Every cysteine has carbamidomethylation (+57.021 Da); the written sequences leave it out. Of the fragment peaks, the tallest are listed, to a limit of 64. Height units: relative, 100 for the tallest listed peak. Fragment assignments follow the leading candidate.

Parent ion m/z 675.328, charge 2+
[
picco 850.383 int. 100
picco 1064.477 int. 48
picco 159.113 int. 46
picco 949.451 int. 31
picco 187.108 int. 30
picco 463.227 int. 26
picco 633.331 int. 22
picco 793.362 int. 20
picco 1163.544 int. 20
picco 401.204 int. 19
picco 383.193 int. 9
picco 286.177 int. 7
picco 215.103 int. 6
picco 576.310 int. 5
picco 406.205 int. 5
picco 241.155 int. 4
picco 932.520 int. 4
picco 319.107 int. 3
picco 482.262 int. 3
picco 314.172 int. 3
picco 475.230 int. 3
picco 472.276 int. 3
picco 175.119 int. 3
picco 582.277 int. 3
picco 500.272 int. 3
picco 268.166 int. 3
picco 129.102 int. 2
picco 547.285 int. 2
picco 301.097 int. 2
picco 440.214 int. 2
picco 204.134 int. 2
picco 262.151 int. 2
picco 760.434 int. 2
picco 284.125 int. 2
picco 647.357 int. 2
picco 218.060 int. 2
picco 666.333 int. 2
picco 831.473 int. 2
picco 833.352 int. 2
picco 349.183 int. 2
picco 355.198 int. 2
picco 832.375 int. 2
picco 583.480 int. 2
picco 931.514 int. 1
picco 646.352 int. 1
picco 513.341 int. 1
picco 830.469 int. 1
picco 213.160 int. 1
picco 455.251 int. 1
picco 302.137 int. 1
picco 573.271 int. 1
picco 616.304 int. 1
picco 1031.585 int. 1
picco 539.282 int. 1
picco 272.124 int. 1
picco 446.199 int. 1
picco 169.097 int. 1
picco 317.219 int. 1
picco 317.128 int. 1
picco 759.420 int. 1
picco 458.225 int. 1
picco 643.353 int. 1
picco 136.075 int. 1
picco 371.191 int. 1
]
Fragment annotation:
m/z 159.113: a2
m/z 169.097: b2-H2O
m/z 175.119: y1
m/z 187.108: b2
m/z 215.103: internal VD
m/z 218.060: internal GC
m/z 262.151: y2
m/z 268.166: b3-H2O
m/z 272.124: internal DVG
m/z 286.177: b3
m/z 314.172: internal VVD
m/z 317.128: internal VGC
m/z 349.183: y3
m/z 371.191: internal VDVG
m/z 383.193: b4-H2O
m/z 401.204: b4
m/z 406.205: y4
m/z 446.199: y5-NH3
m/z 463.227: y5
m/z 472.276: a5
m/z 475.230: y10^2
m/z 482.262: b5-H2O
m/z 500.272: b5
m/z 539.282: b6-H2O
m/z 573.271: y12-H2O^2
m/z 576.310: y6
m/z 582.277: y12^2
m/z 616.304: y7-NH3
m/z 633.331: y7
m/z 793.362: y8
m/z 832.375: y9-H2O
m/z 833.352: y9-NH3
m/z 850.383: y9
m/z 949.451: y10
m/z 1064.477: y11
m/z 1163.544: y12
Possible sequences:
1. SVVDVGCGIGGSSR	99%
Modified residues: only the fixed ones | Calculated mass: 1348.6405 Da | Intensity explained: 90% | Backbone bonds with an ion: 12 of 13 | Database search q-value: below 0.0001 | From protein: Tocopherol O-methyltransferase (KIW84_060660, A0A9D4W3I7) | Position in protein: 134-147 | Species: Pisum sativum | Neutral mass: 1348.641 Da | Residues the ladder does not order: S1-V2

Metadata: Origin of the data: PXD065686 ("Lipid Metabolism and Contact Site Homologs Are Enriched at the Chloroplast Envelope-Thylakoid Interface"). The biological material was derived from Lathyrus oleraceus. The sample: material: chloroplast membrane fraction; extract: sucrose gradient membrane fraction, in-gel tryptic digest. The digest was prepared with trypsin. The mass spectrometer was Orbitrap Eclipse.